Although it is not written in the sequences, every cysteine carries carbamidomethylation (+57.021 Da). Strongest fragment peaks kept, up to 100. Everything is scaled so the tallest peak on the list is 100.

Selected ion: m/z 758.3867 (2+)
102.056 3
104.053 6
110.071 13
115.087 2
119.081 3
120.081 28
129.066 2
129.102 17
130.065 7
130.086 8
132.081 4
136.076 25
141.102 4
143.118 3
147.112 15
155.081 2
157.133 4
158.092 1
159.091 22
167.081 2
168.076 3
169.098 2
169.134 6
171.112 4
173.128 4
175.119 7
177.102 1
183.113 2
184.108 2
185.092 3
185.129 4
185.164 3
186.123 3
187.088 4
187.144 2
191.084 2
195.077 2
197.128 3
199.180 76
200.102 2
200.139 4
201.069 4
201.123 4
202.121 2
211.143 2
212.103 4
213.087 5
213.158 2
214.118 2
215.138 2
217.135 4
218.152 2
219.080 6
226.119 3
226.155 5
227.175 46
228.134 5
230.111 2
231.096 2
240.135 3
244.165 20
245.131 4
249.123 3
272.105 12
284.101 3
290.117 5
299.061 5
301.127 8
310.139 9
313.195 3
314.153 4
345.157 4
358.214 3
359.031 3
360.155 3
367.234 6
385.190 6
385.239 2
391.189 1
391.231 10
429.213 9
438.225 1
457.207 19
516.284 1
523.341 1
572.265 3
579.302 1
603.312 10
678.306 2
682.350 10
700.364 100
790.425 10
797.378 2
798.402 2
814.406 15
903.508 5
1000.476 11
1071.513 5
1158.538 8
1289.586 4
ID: IIMSAWNPPDFPK, probability 0.99
Mods: none | Formula: C72H106N16O18S | Intensity explained: 68% | Bonds covered: 10 of 12 | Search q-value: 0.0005 | Protein match: Thymidylate synthase (DASC09_011670, A0AAV5QGX3) | Neutral mass: 1514.759 Da | Order taken from the database: P9-D10
Peak labels:
700.36 → y6
199.18 → a2
227.18 → b2
120.08 → Imm-F
159.09 → Imm-W
244.17 → y2
457.21 → int(PPDF)
129.10 → y1-H2O
814.41 → y7
147.11 → y1
272.11 → int(MSA-H2O)
1000.48 → y8
603.31 → y5
391.23 → y3
682.35 → y6-H2O
310.14 → int(PPD)
301.13 → int(WN)
130.09 → y1-NH3
104.05 → Imm-M
219.08 → int(MS)
1071.51 → y9
213.09 → int(PD)
290.12 → int(MSA)
226.16 → y2-H2O
1289.59 → y11
217.14 → int(IM-CO)
201.07 → int(MS-H2O)
345.16 → int(SAW)
245.13 → int(IM)
212.10 → int(NP)
360.16 → int(PDF)
358.21 → b3
185.09 → int(PD-CO)
191.08 → int(MS-CO)
797.38 → y7-NH3
184.11 → int(NP-CO)
516.28 → b5

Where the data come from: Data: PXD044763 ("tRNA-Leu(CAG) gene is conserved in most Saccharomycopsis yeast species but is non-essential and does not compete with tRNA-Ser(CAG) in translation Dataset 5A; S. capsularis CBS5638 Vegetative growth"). Source organism: Saccharomycopsis capsularis. Sample conditions: strain: CBS5638; material: cells; time: 3 days (vegetative growth); medium: YPD agar. Protein digestion was performed with trypsin. Source instrument: Q Exactive. Charge deconvolution was applied to those fragments whose charge was readable.